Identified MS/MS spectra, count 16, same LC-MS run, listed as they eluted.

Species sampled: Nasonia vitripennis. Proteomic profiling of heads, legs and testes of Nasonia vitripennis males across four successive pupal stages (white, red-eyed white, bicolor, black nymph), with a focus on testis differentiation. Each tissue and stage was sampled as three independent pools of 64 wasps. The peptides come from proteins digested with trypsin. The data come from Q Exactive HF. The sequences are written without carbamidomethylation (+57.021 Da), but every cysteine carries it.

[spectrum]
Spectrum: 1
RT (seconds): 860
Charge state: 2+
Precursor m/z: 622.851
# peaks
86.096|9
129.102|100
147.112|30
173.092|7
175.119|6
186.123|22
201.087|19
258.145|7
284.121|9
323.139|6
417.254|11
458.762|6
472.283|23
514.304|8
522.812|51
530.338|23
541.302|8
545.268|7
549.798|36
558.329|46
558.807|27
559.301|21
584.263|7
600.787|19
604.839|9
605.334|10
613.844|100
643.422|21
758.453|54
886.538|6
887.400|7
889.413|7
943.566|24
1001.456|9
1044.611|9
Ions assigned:
147.112: y1 +K
417.254: y3 +NR
530.338: y4 +I
643.422: y5 +L
758.453: y6 +D
886.538: y7 +K
943.566: y8 +G
472.283: y8++
1044.611: y9 +T
522.812: y9++
558.329: y10++ +A
201.087: b2 +EA
549.798: b10++
129.102: y1-H2O
514.304: y9-NH3++
284.121: b3-H2O
584.263: b6-H2O
173.092: a2
613.844: precursor-H2O++
186.123: int. GK
86.096: L/I immonium
Rank 1: EATGKDLINRK
Est. probability: 99%
Could also be: nothing close

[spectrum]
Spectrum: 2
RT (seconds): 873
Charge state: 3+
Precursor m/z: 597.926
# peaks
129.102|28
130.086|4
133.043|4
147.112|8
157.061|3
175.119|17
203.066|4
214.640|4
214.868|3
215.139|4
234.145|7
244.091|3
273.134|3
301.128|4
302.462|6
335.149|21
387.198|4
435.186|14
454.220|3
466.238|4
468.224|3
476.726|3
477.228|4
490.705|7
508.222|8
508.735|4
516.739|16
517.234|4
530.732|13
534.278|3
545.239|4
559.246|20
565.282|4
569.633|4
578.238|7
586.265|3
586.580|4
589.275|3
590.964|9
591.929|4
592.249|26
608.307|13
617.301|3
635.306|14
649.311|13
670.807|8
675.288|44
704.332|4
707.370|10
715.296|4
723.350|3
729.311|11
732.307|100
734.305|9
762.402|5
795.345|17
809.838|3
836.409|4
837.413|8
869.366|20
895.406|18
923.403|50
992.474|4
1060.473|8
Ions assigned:
175.119: y1 +R
335.149: y2 +C
578.238: y4 +NE
675.288: y5 +P
732.307: y6 +G
869.366: y7 +H
435.186: y7++
387.198: b3 +RTE
635.306: b5 +FT
795.345: b6 +C
923.403: b7 +Q
1060.473: b8 +H
530.732: b8++
559.246: b9++ +G
729.311: b12++ +PNE
490.705: y8-NH3++
517.234: b4-NH3
617.301: b5-H2O
895.406: a7
591.929: precursor-H2O+++
592.249: precursor-NH3+++
244.091: int. NE
133.043: C(cam) immonium
Rank 1: RTEFTCQHGPNECR
Est. probability: 99%
Could also be: nothing close

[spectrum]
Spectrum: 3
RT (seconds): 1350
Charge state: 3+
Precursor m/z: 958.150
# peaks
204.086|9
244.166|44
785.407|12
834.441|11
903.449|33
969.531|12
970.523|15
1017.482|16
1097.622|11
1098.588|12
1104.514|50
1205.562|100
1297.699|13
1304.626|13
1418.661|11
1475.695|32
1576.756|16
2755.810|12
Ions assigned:
244.166: y2 +PK
903.449: y9
1017.482: y10 +N
1104.514: y11 +S
1205.562: y12 +T
1304.626: y13 +V
1418.661: y14 +N
1475.695: y15 +G
1576.756: y16 +T
785.407: b7
969.531: b9 +AL
834.441: b16++
Rank 1: AKKEQEAALQAQTGNVTSNGQTNSTAPK
Est. probability: 90%
Could also be: nothing close

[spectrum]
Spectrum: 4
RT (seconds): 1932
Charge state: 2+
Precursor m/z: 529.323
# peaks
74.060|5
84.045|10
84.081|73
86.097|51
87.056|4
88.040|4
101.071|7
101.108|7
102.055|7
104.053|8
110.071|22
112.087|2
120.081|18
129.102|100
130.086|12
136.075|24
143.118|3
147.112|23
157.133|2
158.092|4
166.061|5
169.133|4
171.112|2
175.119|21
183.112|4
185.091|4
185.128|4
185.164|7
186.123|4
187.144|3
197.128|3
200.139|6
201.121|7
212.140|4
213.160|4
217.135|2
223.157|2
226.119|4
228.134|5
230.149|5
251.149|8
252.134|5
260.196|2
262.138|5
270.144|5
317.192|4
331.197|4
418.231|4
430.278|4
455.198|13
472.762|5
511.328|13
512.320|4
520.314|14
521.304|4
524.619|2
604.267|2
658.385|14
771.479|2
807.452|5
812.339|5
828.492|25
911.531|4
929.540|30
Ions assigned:
175.119: y1 +R
317.192: y3 +AA
430.278: y4 +I
658.385: y6 +EV
771.479: y7 +L
828.492: y8 +G
929.540: y9 +T
230.149: b2 +KT
158.092: y1-NH3
512.320: y5-NH3
911.531: y9-H2O
212.140: b2-H2O
270.144: b3-NH3
101.108: a1
520.314: precursor-H2O++
74.060: T immonium
84.045: E-H2O immonium
84.081: K-NH3 immonium
86.097: L/I immonium
102.055: E immonium
112.087: R-NH3 immonium
Rank 1: KTGLEVIAAR
Est. probability: 99%
Could also be: nothing close

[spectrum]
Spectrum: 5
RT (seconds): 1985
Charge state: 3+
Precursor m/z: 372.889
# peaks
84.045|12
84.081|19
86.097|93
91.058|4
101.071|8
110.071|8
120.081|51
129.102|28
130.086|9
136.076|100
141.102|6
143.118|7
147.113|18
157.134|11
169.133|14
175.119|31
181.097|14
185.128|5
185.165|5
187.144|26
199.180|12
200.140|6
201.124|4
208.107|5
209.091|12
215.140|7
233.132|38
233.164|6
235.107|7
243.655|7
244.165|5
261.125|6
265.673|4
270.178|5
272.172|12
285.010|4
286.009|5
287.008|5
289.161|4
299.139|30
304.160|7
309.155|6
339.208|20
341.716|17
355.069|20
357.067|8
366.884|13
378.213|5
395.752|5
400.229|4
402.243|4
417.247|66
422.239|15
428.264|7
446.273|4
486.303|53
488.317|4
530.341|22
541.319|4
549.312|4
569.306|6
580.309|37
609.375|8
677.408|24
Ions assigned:
147.113: y1 +K
530.341: y4 +LNR
265.673: y4++
677.408: y5 +F
339.208: y5++
395.752: y6++ +I
446.273: y7++ +T
129.102: y1-H2O
130.086: y1-NH3
400.229: y3-NH3
208.107: b2-H2O
209.091: b2-NH3
309.155: b3-H2O
422.239: b4-H2O
569.306: b5-H2O
101.071: a1
366.884: precursor-H2O+++
84.045: Q-NH3 immonium
84.081: K-NH3 immonium
86.097: L/I immonium
120.081: F immonium
Rank 1: QPTIFLNRK
Est. probability: 99%
Could also be: nothing close

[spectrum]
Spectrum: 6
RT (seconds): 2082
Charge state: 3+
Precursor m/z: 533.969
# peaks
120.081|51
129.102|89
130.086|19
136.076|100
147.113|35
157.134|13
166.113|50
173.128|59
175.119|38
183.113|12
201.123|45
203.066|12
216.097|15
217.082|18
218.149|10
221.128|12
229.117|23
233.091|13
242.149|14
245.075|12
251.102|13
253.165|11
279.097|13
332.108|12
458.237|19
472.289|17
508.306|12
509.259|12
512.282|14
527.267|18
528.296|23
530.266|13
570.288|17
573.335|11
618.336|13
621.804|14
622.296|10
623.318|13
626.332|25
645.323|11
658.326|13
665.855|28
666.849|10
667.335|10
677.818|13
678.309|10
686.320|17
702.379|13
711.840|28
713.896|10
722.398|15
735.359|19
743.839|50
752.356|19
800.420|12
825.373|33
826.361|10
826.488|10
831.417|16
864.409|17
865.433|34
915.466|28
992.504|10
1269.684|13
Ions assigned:
175.119: y1 +R
166.113: y2++ +R
665.855: y11++
826.488: b7
1269.684: b11
530.266: y4-NH3
658.326: y5-NH3
253.165: b2-NH3
626.332: b11-H2O++
528.296: precursor-NH3+++
Rank 1: IRDIISQVQSERR
Est. probability: 90%
Could also be: nothing close

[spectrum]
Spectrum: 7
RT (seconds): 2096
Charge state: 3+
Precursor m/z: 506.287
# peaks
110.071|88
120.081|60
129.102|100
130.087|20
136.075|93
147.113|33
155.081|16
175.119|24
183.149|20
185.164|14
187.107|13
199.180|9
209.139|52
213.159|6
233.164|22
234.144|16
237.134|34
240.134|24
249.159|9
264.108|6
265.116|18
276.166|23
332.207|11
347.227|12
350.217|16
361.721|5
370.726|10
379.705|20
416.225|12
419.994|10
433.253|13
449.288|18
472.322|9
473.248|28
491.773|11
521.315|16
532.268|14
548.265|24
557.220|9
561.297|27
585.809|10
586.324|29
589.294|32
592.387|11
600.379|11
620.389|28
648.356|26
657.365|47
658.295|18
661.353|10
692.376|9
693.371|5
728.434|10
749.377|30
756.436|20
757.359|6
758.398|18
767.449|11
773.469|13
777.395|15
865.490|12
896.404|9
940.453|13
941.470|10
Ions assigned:
147.113: y1 +K
234.144: y2 +S
347.227: y3 +L
648.356: y6 +SVD
777.395: y7 +E
940.453: y8 +Y
237.134: b2 +HV
350.217: b3 +I
449.288: b4 +V
370.726: b6++ +KY
585.809: b10++
129.102: y1-H2O
130.087: y1-NH3
332.207: b3-H2O
361.721: b6-H2O++
209.139: a2
110.071: H immonium
136.075: Y immonium
Rank 1: HVIVKYESVDLSK
Est. probability: 90%
Could also be: nothing close
Probable second peptide in the scan: ATHGFSGVPITENGK (3+), giving y5 548.265, b7 658.295, y6 661.353, b8 757.359, y7 758.398

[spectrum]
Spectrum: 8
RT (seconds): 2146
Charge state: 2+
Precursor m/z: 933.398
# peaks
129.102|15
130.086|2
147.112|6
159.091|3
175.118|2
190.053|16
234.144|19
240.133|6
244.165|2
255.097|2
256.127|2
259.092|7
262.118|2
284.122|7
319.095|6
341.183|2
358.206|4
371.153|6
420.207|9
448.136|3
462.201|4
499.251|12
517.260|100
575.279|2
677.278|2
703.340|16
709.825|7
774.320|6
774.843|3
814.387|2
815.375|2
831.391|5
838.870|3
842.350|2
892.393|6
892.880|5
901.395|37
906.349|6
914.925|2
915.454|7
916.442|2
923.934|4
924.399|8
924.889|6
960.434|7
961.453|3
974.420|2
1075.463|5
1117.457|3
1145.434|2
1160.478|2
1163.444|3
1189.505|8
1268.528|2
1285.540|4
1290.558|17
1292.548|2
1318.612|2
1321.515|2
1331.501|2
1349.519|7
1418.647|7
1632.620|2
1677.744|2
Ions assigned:
147.112: y1 +K
234.144: y2 +S
420.207: y4 +GE
517.260: y5 +P
703.340: y6 +W
831.391: y7 +Q
960.434: y8 +E
1075.463: y9 +D
1189.505: y10 +N
1290.558: y11 +T
1418.647: y12 +K
709.825: y12++
838.870: y14++ +EE
190.053: b1 +[Acetyl]-M[Oxidation]
319.095: b2 +E
448.136: b3 +E
677.278: b5 +KT
906.349: b7 +ND
1163.444: b9 +EQ
1349.519: b10 +W
1632.620: b13 +PGE
129.102: y1-H2O
130.086: y1-NH3
499.251: y5-H2O
255.097: b2-CH4SO
842.350: b7-CH4SO
1145.434: b9-H2O
1331.501: b10-H2O
901.395: precursor-CH4SO++
924.399: precursor-H2O++
924.889: precursor-NH3++
259.092: int. EE
284.122: int. PGE
371.153: int. PGES
159.091: W immonium
Rank 1: [Acetyl]-M[Oxidation]EEKTNDEQWPGESK
Est. probability: 99%
Could also be: nothing close

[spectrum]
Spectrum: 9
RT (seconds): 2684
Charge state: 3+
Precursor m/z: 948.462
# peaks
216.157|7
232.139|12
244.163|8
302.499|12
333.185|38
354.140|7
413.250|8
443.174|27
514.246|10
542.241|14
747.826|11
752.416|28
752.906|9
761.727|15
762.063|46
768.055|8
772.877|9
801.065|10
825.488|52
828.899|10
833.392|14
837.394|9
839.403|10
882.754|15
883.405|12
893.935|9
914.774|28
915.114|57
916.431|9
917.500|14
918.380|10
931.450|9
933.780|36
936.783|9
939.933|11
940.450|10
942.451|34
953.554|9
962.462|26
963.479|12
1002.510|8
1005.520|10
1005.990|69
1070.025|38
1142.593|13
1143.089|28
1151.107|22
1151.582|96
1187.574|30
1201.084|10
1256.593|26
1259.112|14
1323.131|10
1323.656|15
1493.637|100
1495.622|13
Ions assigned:
333.185: y3 +SAR
1187.574: y12
772.877: y15++ +NSR
837.394: y16++ +E
893.935: y17++ +L
962.462: y18++ +H
1005.990: y19++ +S
1070.025: y20++ +K
1151.582: y21++ +Y
1201.084: y22++ +V
839.403: y23+++ +D
1323.131: y24++ +E
914.774: y25+++ +P
443.174: b4
542.241: b5 +V
833.392: b7 +YK
828.899: b14++
514.246: a5
942.451: precursor-H2O+++
915.114: y25+++ isotope
Rank 1: TPEDVYKSHLENSRPPFGGGQVDSAR
Est. probability: 90%
Could also be: nothing close

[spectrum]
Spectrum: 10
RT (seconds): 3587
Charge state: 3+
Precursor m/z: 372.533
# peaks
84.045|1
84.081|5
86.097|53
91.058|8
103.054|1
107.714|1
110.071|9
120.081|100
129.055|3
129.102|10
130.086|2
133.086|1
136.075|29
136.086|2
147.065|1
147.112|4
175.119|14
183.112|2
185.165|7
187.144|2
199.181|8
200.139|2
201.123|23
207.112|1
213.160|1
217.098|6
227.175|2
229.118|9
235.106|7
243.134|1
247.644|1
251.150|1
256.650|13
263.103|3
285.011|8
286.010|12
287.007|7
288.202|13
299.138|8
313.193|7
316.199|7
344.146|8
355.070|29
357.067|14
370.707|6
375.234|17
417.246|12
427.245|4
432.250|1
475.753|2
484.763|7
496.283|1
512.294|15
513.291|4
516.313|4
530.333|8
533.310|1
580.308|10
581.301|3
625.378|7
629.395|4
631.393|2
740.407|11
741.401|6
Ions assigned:
175.119: y1 +R
288.202: y2 +I
375.234: y3 +S
512.294: y4 +H
256.650: y4++
625.378: y5 +L
313.193: y5++
740.407: y6 +D
370.707: y6++
427.245: y7++ +L
484.763: y8++ +D
263.103: b2 +FD
247.644: y4-H2O++
475.753: y8-H2O++
235.106: a2
183.112: int. SI-H2O
201.123: int. SI
229.118: int. DL
251.150: int. LH
344.146: int. DLD
86.097: L/I immonium
110.071: H immonium
120.081: F immonium
Rank 1: FDLDLHSIR
Est. probability: 99%
Could also be: nothing close

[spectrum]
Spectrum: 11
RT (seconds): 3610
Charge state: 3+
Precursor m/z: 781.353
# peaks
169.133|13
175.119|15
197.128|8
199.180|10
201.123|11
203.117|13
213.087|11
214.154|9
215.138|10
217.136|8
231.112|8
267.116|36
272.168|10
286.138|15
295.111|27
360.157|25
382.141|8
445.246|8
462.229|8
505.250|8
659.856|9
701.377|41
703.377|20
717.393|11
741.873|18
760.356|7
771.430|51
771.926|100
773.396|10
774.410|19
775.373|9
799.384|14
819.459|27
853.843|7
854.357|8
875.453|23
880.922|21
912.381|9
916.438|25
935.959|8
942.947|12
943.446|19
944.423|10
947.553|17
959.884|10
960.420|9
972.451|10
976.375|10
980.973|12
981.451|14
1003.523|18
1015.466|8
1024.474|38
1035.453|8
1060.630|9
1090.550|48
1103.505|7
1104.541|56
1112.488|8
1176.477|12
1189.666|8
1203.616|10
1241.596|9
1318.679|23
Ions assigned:
175.119: y1 +R
1104.541: y9
1241.596: y10 +H
741.873: y13++ +AGL
799.384: y14++ +D
880.922: y15++ +Y
916.438: y16++ +A
1024.474: y18++ +SE
295.111: b2 +M[Oxidation]F
382.141: b3 +S
972.451: y17-NH3++
1015.466: y18-H2O++
231.112: b2-CH4SO
267.116: a2
Rank 1: M[Oxidation]FSEAYDAGLHPQEFVNNTR
Est. probability: 90%
Could also be: nothing close

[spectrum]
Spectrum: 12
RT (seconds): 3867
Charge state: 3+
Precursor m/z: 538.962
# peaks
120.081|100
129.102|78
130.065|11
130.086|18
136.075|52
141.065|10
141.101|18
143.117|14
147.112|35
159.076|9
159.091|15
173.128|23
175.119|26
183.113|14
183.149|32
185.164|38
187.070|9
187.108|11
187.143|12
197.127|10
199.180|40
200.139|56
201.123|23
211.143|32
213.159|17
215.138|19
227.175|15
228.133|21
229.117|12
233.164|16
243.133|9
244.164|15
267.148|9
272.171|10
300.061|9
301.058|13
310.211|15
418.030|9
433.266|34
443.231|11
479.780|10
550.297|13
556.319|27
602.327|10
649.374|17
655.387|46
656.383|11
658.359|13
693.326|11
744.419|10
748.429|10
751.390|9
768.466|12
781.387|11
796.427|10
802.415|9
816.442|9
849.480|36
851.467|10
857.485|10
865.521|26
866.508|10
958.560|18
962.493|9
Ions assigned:
147.112: y1 +K
267.148: y5++
748.429: y7 +KS
958.560: y9 +PL
479.780: y9++
658.359: y12++ +DLE
751.390: y13++ +W
129.102: y1-H2O
130.086: y1-NH3
272.171: a2
159.091: W immonium
Rank 1: IWDLEPLKSGESIK
Est. probability: 90%
Could also be: nothing close

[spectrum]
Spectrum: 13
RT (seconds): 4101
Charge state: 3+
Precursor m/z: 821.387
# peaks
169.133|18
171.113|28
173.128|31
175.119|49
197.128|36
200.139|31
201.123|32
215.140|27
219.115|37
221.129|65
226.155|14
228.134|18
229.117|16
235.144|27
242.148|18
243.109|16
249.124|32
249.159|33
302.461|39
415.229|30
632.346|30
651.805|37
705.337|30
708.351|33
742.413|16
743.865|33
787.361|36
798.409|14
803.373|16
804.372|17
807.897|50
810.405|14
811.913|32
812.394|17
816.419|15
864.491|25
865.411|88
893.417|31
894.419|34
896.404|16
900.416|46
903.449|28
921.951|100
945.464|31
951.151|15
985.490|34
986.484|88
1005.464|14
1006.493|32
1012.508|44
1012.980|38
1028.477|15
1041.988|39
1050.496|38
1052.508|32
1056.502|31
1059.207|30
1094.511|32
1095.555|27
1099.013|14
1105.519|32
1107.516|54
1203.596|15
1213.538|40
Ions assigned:
175.119: y1 +R
651.805: y12++
708.351: y13++ +I
743.865: y14++ +A
807.897: y15++ +Q
865.411: y16++ +D
921.951: y17++ +L
986.484: y18++ +E
1050.496: y19++ +Q
1107.516: y20++ +N
249.124: b2 +TF
1056.502: y9-NH3
1213.538: y11-H2O
1041.988: y19-NH3++
1099.013: y20-NH3++
221.129: a2
Rank 1: TFNQELDQAIASAANERDANQR
Est. probability: 90%
Could also be: nothing close

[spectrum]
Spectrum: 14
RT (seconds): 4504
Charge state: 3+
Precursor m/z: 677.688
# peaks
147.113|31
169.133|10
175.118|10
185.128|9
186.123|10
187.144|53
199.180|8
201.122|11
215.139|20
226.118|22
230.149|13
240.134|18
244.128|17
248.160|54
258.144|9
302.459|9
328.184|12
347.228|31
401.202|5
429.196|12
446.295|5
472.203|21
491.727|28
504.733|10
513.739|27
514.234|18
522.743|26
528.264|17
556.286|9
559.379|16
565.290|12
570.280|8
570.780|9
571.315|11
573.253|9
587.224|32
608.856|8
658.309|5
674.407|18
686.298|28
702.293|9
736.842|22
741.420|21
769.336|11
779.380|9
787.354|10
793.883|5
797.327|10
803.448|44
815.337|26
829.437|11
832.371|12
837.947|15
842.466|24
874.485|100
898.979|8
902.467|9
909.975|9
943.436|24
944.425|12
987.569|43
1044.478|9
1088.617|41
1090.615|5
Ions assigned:
147.113: y1 +K
248.160: y2 +T
347.228: y3 +V
446.295: y4 +V
559.379: y5 +L
674.407: y6 +D
803.448: y7 +E
874.485: y8 +A
987.569: y9 +I
1088.617: y10 +T
608.856: y11++ +K
837.947: y15++
472.203: b4
587.224: b5 +D
686.298: b6 +V
815.337: b7 +E
943.436: b8 +K
1044.478: b9 +T
522.743: b9++
736.842: b13++
230.149: y2-H2O
215.139: y4-NH3++
797.327: b7-H2O
513.739: b9-H2O++
514.234: b9-NH3++
570.280: b10-H2O++
185.128: int. IA
201.122: int. VT
240.134: int. EK-H2O
244.128: int. DK
258.144: int. EK
328.184: int. DLV
429.196: int. IAED
570.780: b10-H2O++ isotope
Rank 1: [Acetyl]-ADKDDVEKTIAEDLVVTK
Est. probability: 99%
Could also be: nothing close

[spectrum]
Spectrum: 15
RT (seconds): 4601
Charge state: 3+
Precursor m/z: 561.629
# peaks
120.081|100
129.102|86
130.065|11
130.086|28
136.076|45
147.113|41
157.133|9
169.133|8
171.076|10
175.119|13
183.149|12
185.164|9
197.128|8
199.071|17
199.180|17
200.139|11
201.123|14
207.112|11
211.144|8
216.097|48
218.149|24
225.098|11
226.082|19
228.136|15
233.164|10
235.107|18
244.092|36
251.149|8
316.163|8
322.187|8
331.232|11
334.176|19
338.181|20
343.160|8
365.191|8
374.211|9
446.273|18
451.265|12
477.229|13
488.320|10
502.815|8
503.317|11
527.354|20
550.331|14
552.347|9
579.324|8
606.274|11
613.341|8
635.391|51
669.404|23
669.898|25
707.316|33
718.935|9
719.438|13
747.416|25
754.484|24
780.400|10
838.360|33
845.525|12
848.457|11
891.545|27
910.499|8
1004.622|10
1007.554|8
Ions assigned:
147.113: y1 +K
477.229: y4 +DQS
606.274: y5 +E
707.316: y6 +T
838.360: y7 +M
488.320: b4
635.391: b5 +F
845.525: b7 +PL
129.102: y1-H2O
130.086: y1-NH3
211.144: b2-NH3
120.081: F immonium
Rank 1: KVFLFPLMTEDQSK
Est. probability: 90%
Could also be: nothing close
Probable second peptide in the scan: NEVSFVIHNLPVIAK (3+), giving y2 218.149, b2 244.092, y3 331.232, b3 343.160, y5 527.354, y7 754.484, y8 891.545, y9 1004.622

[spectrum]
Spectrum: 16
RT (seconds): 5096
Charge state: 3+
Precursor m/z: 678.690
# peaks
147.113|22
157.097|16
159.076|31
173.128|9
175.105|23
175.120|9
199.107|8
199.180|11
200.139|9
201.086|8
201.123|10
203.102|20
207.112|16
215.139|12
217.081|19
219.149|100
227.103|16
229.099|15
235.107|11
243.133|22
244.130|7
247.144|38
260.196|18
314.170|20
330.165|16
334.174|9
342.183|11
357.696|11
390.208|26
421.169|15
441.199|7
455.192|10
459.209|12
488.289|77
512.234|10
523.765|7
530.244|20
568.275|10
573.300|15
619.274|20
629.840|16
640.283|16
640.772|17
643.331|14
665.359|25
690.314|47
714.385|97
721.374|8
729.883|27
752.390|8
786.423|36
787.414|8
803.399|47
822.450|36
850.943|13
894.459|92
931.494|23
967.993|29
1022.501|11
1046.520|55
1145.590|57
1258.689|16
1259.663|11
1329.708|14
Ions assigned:
175.120: y1 +R
390.208: y3 +SQ
619.274: y5 +ND
690.314: y6 +A
803.399: y7 +L
931.494: y8 +K
1046.520: y9 +D
523.765: y9++
1145.590: y10 +V
573.300: y10++
629.840: y11++ +I
1329.708: y12 +A
665.359: y12++
729.883: y13++ +E
786.423: y14++ +L
850.943: y15++ +E
894.459: y16++ +S
967.993: y17++ +F
247.144: b2 +VF
334.174: b3 +S
219.149: a2
201.086: int. EA
207.112: int. FS-CO
215.139: int. EL-CO
217.081: int. SE
235.107: int. FS
243.133: int. EL
244.130: int. DK
314.170: int. LEA
330.165: int. SEL
459.209: int. SELE
Rank 1: VFSELEAIVDKLANDSQR
Est. probability: 99%
Could also be: nothing close